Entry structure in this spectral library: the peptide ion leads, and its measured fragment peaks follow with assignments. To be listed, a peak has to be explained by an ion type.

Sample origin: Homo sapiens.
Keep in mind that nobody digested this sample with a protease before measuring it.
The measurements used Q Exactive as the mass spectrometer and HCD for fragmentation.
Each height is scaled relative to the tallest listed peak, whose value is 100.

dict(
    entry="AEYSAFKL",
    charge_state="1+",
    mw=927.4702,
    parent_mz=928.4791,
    mz=[84.045,84.081,86.097,120.081,132.102,136.076,201.087,260.197,364.151,407.265,433.170,451.182,478.303,504.208,522.217,565.339,651.273,669.284,728.397,797.380,910.468],
    intensity=[19.7,34.8,100.0,58.4,28.3,26.2,43.6,78.3,38.9,75.5,30.7,26.0,28.6,77.2,57.8,33.9,29.5,53.4,41.9,22.9,40.7],
    ion=["imm(E-H2O)","imm(K-NH3)","imm(L/I)","imm(F)","y1","imm(Y)","b2","y2","b3","y3","b4-H2O","b4","y4","b5-H2O","b5","y5","b6-H2O","b6","y6","b7","precursor-H2O"]
)
Certainty: confident

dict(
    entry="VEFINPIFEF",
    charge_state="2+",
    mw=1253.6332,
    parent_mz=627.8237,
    mz=[102.055,120.081,166.086,201.125,229.119,277.118,295.128,325.186,358.214,375.205,376.186,442.197,461.274,487.252,489.276,603.313,652.336,700.364,796.418,813.443],
    intensity=[15.5,100.0,52.9,11.1,29.5,95.7,7.7,9.9,9.4,11.8,15.0,6.5,5.5,9.8,6.3,22.9,13.5,11.6,5.3,7.5],
    ion=["imm(E)","imm(F)","y1","a2","b2","y2-H2O","y2","int(INP)","int(PIF)","int(FIN)","b3","y3","a4","int(PIFE)","b4","b5","y5","b6","b7-NH3","b7"]
)
Certainty: confident

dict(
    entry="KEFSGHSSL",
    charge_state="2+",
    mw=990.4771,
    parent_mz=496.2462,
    mz=[84.045,84.081,86.097,101.108,102.055,110.072,120.081,132.102,201.123,219.134,240.134,241.116,258.142,306.164,335.151,343.667,378.176,378.672,387.182,405.211,421.692,429.185,430.697,443.223,482.234,487.233,487.734,500.243,587.280,658.327,686.325,716.338,734.345,773.349,845.379,863.388],
    intensity=[5.4,100.0,28.4,10.1,8.7,13.2,2.2,15.7,7.5,28.7,26.0,5.7,5.7,5.3,6.3,20.4,9.0,9.5,21.3,4.1,21.3,4.1,13.0,5.2,2.3,20.4,23.1,5.8,10.3,4.4,15.7,7.8,27.1,6.4,12.4,23.0],
    ion=["imm(E-H2O)","imm(K-NH3)","imm(L/I)","a1","imm(E)","imm(H)","imm(F)","y1","y2-H2O","y2","b2-H2O","b2-NH3","b2","y3","b6-NH3^2","b6^2","b7-H2O^2","b7-NH3^2","b7^2","b3","b8-H2O^2","int(FSGH)","b8^2","y4","y5-H2O","precursor-H2O^2","precursor-NH3^2","y5","y6","a6","b6","y7-H2O","y7","b7","y8-H2O","y8"]
)
Certainty: confident

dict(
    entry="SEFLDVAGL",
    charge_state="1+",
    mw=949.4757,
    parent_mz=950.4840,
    mz=[72.081,86.097,120.081,132.102,171.113,189.124,217.082,228.134,260.161,286.139,328.187,364.150,376.186,399.226,449.240,459.221,474.259,475.255,477.236,505.232,574.251,592.261,673.318,691.329,744.355,762.367,819.394],
    intensity=[28.5,44.5,35.2,10.3,7.0,8.0,43.7,6.2,13.4,15.6,11.0,100.0,74.4,9.8,9.6,12.7,6.0,16.8,26.9,8.6,62.0,82.7,29.0,35.2,15.8,18.0,7.0],
    ion=["imm(V)","imm(L/I)","imm(F)","y1","y2-H2O","y2","b2","int(VAG)","y3","int(DVA)","int(LDV)","b3","int(FLD)","int(LDVA)","a4","b4-H2O","y5","int(FLDV)","b4","int(EFLD)","b5-H2O","b5","b6-H2O","b6","b7-H2O","b7","b8"]
)
Certainty: confident